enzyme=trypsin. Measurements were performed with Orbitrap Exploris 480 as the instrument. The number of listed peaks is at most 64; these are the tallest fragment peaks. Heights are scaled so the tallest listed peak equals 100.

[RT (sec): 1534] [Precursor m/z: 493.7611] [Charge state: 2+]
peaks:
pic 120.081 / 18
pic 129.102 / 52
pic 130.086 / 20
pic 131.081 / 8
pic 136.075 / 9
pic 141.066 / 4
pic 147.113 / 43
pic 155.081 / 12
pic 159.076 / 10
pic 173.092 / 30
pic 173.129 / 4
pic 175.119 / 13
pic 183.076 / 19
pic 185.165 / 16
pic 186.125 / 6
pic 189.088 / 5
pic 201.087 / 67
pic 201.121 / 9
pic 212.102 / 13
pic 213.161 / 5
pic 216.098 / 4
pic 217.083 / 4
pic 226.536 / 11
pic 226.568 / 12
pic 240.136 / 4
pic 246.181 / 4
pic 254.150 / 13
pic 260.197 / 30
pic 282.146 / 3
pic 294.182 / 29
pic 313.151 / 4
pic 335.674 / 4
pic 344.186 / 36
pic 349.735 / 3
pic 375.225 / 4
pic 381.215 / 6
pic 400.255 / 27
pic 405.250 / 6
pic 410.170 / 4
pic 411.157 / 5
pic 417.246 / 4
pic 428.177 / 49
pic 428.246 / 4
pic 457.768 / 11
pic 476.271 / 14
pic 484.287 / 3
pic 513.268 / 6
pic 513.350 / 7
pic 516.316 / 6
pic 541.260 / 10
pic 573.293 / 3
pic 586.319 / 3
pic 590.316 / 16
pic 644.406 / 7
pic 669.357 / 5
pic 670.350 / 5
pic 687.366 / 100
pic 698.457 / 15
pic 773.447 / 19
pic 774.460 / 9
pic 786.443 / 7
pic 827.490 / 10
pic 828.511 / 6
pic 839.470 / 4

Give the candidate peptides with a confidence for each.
{"EAVPNTDIK": 0.99}

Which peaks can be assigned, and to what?
- y1-18, 129.102
- y1-17, 130.086
- y1, 147.113
- a2, 173.092
- b2-18, 183.076
- TD-28 internal, 189.088
- b2, 201.087
- PN internal, 212.102
- NT internal, 216.098
- TD internal, 217.083
- y2, 260.197
- b3-18, 282.146
- PNT internal, 313.151
- y6-17^2+, 335.674
- y6^2+, 344.186
- y3, 375.225
- PNTD internal, 428.177
- y4, 476.271
- PNTDI internal, 541.260
- y5-17, 573.293
- y5, 590.316
- y6-18, 669.357
- y6, 687.366
- y7, 786.443

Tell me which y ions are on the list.
y1, y2, y3, y4, y5, y6 and y7.

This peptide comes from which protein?
Large ribosomal subunit protein uL14 (rplN, H9UD87), residues 45 to 53.

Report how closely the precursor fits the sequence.
theoretical_mz=493.7613; error=-0.4 ppm.

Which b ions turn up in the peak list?
b2.